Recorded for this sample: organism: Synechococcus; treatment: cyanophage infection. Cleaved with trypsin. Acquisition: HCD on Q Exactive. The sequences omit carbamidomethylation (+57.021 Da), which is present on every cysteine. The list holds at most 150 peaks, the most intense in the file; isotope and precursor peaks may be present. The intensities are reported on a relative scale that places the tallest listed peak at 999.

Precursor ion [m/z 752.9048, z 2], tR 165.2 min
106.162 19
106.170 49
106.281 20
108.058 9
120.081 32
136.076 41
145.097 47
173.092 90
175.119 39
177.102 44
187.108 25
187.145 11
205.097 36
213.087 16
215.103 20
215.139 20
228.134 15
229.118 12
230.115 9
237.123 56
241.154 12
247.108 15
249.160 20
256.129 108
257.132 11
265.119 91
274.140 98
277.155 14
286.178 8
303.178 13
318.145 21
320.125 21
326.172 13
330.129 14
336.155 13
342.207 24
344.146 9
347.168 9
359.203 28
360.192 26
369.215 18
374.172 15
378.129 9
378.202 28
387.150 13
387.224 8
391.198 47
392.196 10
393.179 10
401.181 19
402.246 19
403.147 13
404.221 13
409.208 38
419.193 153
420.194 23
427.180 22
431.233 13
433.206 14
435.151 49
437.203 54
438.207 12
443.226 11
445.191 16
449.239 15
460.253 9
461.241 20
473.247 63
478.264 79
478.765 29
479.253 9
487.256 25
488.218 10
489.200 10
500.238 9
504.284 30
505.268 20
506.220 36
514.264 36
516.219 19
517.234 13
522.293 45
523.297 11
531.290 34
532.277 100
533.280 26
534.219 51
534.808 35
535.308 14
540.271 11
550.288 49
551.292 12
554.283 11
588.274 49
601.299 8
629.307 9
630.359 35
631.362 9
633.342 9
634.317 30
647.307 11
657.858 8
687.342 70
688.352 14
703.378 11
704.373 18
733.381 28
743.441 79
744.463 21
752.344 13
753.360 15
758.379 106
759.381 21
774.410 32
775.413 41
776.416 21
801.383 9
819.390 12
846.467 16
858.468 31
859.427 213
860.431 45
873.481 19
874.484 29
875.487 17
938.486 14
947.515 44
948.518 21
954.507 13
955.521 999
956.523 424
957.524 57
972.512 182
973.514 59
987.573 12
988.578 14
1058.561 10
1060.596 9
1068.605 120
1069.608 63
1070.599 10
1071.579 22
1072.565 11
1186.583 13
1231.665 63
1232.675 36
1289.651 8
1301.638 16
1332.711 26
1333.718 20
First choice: TATYLPDLVEVQR
Chance of being right: 99%
Chemical formula: C67H109N17O22; Error: +1.2 ppm; Share of listed intensity explained: 60%; Bonds covered: 11 of 12
Ions assigned: y1+ 175.119, y2+ 303.178, y3+ 402.246, y4+ 531.290, y5+ 630.359, y6+ 743.441, y7+ 858.468, y8+ 955.521, y8++ 478.264, y9+ 1068.605, y9++ 534.808, y10+ 1231.665, y11+ 1332.711, b2+ 173.092, b3+ 274.140, b4+ 437.203, b5+ 550.288, y4-NH3+ 514.264, y8-NH3+ 938.486, y11-H2O++ 657.858, b3-H2O+ 256.129, b4-H2O+ 419.193, b5-H2O+ 532.277, a2+ 145.097, a4+ 409.208, a5+ 522.293, int. PD 213.087, int. VQ 228.134, int. DL 229.118, int. TY-CO 237.123, int. TY-H2O 247.108, int. YL-CO 249.160, int. TY 265.119, int. YL 277.155, int. ATY-H2O 318.145, int. LPD 326.172, int. ATY 336.155, int. TYL-H2O 360.192, int. TYL 378.202, int. ATYL 449.239, int. PDLVE 554.283, Y immonium 136.076, b3-H2O+ M+1 257.132, b4-H2O+ M+1 420.194, b4+ M+1 438.207, y8++ M+1 478.765, a5+ M+1 523.297, b5-H2O+ M+1 533.280, y9++ M+1 535.308, b5+ M+1 551.292, y5+ M+1 631.362, y8+ M+1 956.523, y8+ M+2 957.524, y9+ M+1 1069.608, y10+ M+1 1232.675, y11+ M+1 1333.718
Likely also present: DVETITLVSVTGDR [z=2] - b2+ 215.103, b3+ 344.146, y3+ 347.168, b4+ 445.191, y6+ 634.317, y7+ 733.381, y8+ 846.467, y9+ 947.515, y10+ 1060.596